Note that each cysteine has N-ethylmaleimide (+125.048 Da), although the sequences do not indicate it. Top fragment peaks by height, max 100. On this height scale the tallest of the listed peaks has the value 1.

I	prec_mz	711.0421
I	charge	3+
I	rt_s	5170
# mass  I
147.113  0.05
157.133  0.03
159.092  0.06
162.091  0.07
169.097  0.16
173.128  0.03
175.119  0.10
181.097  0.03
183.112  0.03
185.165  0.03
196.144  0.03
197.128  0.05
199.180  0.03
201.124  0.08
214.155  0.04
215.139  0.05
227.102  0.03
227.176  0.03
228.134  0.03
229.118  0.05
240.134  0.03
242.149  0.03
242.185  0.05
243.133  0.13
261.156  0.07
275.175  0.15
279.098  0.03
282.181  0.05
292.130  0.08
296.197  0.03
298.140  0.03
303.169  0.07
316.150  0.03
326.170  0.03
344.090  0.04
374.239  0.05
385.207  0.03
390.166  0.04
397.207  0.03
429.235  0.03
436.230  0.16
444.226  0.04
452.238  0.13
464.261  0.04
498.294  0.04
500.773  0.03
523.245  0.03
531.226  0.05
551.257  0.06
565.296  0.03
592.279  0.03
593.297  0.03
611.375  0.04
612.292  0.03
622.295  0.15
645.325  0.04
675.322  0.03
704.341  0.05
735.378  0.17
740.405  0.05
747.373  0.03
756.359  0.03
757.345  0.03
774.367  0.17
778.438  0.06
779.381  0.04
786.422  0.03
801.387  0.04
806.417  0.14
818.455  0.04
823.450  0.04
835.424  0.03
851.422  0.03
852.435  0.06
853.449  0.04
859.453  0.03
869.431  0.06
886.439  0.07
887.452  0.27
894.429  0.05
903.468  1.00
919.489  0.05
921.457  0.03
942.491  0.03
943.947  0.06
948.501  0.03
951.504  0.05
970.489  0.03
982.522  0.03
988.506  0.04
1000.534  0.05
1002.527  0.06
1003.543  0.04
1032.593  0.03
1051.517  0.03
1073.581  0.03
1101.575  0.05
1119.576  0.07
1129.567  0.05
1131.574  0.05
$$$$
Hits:
1) LEM(+15.99)PSSLLLEVPALADFNR (confidence 99%)
Mods: oxidation on M3
Calculated mass: 2130.1031 Da
Mass error: +0.6 ppm
Matched intensity: 59%
Bond coverage: 13 of 18
Source protein: Dystrophin (Dmd, P11530)
Protein positions: 2451-2469
Organism: Rattus norvegicus
Observed mass: 2130.104 Da
Stretches of unproven order: L1-E2, P4-L7, F17-N18
Fragment assignments:
903.468,y8
887.452,b8
774.367,b7
735.378,y6
169.097,PA internal
436.230,y3
622.295,y5
806.417,y7
243.133,b2
452.238,y8(2+)
175.119,y1
201.124,SL internal
886.439,y8-NH3
869.431,b8-H2O
551.257,y4
1002.527,y9
215.139,a2
282.181,PAL internal
197.128,VP internal
1131.574,y10
229.118,EV internal
1129.567,b10
1000.534,b9
390.166,b3
498.294,PSSLL internal
823.450,b8-CH4SO
611.375,PSSLLL internal
227.176,LL internal
199.180,LL-CO internal
183.112,SL-H2O internal
756.359,b7-H2O
385.207,PSSL internal
326.170,b3-CH4SO
859.453,a8
982.522,b9-H2O
397.207,EVPA internal
173.128,SL-CO internal

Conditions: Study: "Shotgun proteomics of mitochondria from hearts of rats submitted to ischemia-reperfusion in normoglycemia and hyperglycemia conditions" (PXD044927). Sample species: Rattus norvegicus. The proteins underwent trypsin digestion. For these measurements the instrument was Q Exactive HF.